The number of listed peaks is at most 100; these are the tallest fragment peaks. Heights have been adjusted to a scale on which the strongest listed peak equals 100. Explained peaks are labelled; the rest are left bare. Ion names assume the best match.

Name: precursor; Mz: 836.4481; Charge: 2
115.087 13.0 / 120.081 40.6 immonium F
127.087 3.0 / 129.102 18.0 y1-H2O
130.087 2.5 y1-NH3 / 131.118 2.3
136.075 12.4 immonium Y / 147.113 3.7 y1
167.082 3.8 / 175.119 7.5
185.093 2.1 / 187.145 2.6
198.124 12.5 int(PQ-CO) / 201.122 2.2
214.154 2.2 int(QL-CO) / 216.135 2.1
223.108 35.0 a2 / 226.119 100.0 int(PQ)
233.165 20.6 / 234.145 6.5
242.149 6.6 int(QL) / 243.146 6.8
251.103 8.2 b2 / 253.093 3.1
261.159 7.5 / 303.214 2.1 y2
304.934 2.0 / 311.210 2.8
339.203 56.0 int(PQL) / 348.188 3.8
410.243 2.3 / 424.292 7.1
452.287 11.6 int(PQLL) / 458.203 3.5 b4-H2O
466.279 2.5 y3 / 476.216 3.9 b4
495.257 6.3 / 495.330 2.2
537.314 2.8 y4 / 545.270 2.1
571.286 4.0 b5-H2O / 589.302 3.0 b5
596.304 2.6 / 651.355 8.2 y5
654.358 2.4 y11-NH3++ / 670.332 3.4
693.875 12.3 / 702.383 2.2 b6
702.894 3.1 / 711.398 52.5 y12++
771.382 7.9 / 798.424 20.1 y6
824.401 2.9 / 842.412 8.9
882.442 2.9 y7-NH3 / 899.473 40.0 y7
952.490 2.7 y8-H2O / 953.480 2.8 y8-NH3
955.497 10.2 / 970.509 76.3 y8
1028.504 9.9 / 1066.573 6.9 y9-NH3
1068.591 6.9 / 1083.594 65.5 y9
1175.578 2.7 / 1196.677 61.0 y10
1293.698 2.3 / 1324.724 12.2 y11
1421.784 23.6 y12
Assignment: SYPQLLATFNAYRK (99%)
Theoretical neutral mass: 1670.8780 Da
Matched intensity: 79%
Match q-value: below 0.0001
Measured neutral mass: 1670.882 Da

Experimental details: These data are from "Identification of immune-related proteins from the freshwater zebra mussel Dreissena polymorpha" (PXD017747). The sample comes from Dreissena polymorpha. Digestion of the proteins employed trypsin. MS instrument: Q Exactive HF.